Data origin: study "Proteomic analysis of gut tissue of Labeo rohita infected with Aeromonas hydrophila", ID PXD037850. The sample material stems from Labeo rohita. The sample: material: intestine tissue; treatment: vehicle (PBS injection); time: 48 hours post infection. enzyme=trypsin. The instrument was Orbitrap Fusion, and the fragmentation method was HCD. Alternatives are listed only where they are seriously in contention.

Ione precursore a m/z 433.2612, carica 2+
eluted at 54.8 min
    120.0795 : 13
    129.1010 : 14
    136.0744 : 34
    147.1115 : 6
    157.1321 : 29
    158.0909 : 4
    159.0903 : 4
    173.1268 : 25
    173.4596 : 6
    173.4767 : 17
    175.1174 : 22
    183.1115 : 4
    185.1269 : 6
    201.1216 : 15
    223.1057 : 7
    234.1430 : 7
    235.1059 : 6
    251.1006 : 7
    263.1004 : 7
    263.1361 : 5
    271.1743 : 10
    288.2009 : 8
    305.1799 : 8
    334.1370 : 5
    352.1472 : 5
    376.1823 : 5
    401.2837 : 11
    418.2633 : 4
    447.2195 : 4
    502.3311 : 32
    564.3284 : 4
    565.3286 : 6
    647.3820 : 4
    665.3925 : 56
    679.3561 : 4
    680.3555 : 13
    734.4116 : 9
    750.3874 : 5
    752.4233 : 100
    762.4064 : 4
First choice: ISYTILR
P(correct): 99%
Modifications: none
Formula: C40H68N10O11
Matched intensity: 68%
Cleavages seen: 6 of 6
Protein match: Integrin alpha-1 (ROHU_024312, A0A498MJY7)
Residues: 1169-1175
Assignments:
136.07	imm Y
158.09	y1-17
173.13	a2
175.12	y1
183.11	b2-18
201.12	b2
223.11	int SY-28
251.10	int SY
271.17	y2-17
288.20	y2
334.14	int SYT-18
352.15	int SYT
401.28	y3
447.22	b4-18
502.33	y4
647.38	y5-18
665.39	y5
734.41	y6-18
752.42	y6
Probable second peptide in the scan: ALDFIASK/2 at m/z 432.74, with y1 147.11, b2 185.13, y2 234.14, y3 305.18, y4 418.26, y5 565.33, y6 680.36